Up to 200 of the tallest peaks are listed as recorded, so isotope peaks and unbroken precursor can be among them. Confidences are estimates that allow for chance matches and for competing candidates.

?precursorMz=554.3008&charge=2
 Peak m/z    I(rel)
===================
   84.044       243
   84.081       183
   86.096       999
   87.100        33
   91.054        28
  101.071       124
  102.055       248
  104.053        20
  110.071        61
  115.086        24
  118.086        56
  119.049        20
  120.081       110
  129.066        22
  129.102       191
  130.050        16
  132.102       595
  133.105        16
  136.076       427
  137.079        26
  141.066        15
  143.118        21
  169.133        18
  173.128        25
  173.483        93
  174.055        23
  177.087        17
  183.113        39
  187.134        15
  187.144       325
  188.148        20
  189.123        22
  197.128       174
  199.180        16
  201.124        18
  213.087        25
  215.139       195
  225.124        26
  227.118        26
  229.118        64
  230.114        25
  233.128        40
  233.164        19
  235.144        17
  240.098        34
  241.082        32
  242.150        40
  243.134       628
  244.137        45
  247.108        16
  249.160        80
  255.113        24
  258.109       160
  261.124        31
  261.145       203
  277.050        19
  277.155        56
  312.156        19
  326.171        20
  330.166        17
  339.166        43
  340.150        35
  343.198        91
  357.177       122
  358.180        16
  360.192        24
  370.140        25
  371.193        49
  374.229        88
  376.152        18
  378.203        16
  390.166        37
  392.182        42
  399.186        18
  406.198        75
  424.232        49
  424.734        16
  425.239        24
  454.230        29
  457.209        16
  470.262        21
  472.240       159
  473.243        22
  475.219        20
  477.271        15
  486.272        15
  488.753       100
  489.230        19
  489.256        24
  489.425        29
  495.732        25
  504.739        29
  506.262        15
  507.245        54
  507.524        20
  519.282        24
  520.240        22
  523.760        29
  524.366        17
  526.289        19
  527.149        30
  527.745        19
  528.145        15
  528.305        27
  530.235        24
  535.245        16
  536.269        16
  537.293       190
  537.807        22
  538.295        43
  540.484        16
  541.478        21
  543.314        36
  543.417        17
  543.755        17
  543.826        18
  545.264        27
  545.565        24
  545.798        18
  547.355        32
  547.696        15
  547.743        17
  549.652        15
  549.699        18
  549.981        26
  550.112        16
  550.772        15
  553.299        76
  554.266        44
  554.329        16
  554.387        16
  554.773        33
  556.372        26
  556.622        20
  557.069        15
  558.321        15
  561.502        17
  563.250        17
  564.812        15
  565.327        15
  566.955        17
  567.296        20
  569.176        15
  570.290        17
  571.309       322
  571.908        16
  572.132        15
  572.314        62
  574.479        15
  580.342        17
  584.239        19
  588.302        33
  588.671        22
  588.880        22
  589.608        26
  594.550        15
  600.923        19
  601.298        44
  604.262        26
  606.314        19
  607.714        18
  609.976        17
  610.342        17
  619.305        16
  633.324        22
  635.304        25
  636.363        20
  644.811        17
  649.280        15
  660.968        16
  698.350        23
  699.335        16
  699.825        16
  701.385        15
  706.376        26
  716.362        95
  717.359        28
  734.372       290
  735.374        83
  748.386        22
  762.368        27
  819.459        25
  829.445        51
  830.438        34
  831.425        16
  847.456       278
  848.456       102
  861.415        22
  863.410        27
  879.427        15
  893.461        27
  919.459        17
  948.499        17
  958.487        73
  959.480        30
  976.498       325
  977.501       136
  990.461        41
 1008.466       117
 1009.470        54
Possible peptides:
- TLQEVYIEL	99%
Formula: C51H82N10O17
Theoretical neutral mass: 1106.5859 Da
Matched intensity: 67%
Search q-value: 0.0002
Neutral mass: 1106.587 Da
Stretches of unproven order: T1-L2
Peak labels: y1 = 132.102, y2 = 261.145, y3 = 374.229, y4 = 537.293, y5 = 636.363, y7 = 893.461, b2 = 215.139, b3 = 343.198, b4 = 472.240, b5 = 571.309, b6 = 734.372, b7 = 847.456, b8 = 976.498, y2-H2O = 243.134, y4-H2O = 519.282, b2-H2O = 197.128, b3-NH3 = 326.171, b4-H2O = 454.230, b6-H2O = 716.362, b7-H2O = 829.445, b8-H2O = 958.487, a2 = 187.144, a5 = 543.314, a6 = 706.376, a7 = 819.459, a8 = 948.499, internal-EV-CO = 201.124, internal-EV = 229.118, internal-QE-CO = 230.114, internal-QE-H2O = 240.098, internal-LQ = 242.150, internal-YI-CO = 249.160, internal-QE = 258.109, internal-YI = 277.155, internal-QEV-H2O = 339.166, internal-QEV = 357.177, internal-LQE = 371.193, internal-EVY = 392.182, internal-YIE = 406.198, internal-LQEV = 470.262, internal-QEVY = 520.240, immonium E-H2O = 84.044, immonium L/I = 86.096, immonium Q = 101.071, immonium E = 102.055, immonium Y = 136.076, immonium L/I isotope = 87.100, y1 isotope = 133.105, immonium Y isotope = 137.079, a2 isotope = 188.148, y2-H2O isotope = 244.137, internal-QEV isotope = 358.180, b4 isotope = 473.243, y4 isotope = 538.295, b5 isotope = 572.314, b6-H2O isotope = 717.359, b6 isotope = 735.374, b7 isotope = 848.456, b8 isotope = 977.501

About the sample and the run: Organism: Homo sapiens. Recorded for this sample: run type: fraction series; strain: SK-N-MC expressing HLA-A*02:01; material: cells; health: Ewing sarcoma; treatment: interferon gamma; dose: 100 IU/mL; time: 24 h; extract: HLA class I peptides (bb7.2 immunoprecipitation); fraction: 9. The analysis was done without digesting the sample with a protease. Measured on Orbitrap Fusion (HCD).